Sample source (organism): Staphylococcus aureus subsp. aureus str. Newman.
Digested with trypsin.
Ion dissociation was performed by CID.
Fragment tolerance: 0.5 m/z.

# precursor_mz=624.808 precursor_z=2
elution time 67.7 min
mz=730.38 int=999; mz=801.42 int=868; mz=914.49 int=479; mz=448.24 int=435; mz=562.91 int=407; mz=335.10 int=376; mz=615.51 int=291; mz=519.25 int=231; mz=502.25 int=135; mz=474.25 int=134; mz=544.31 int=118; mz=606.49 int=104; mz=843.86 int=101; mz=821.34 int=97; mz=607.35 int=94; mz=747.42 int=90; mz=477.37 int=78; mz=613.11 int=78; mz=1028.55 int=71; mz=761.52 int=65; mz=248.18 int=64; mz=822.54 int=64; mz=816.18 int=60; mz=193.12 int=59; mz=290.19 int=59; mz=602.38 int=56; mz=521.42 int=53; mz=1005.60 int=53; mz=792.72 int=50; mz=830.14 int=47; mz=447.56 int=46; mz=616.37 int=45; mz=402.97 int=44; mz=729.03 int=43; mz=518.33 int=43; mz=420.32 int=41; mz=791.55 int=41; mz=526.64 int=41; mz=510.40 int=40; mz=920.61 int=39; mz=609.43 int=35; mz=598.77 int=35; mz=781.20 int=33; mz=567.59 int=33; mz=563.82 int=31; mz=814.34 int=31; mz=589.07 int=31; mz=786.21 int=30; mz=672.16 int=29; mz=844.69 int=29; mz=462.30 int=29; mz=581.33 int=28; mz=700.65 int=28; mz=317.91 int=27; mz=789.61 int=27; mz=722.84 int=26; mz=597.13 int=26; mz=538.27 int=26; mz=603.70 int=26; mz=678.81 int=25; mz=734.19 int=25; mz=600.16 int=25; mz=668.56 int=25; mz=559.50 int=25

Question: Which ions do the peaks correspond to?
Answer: y4+ = 518.33 | y6+ = 730.38 | y7+ = 801.42 | y8+ = 914.49 | y9+ = 1028.55 | b2+ = 335.10 | b3+ = 448.24 | b4+ = 519.25 | b4-NH3+ = 502.25 | a1+ = 193.12 | a3+ = 420.32

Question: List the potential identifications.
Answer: (cam)-YNLAPDELEK - 0.85

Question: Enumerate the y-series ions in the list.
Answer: y4, y6, y7, y8 and y9.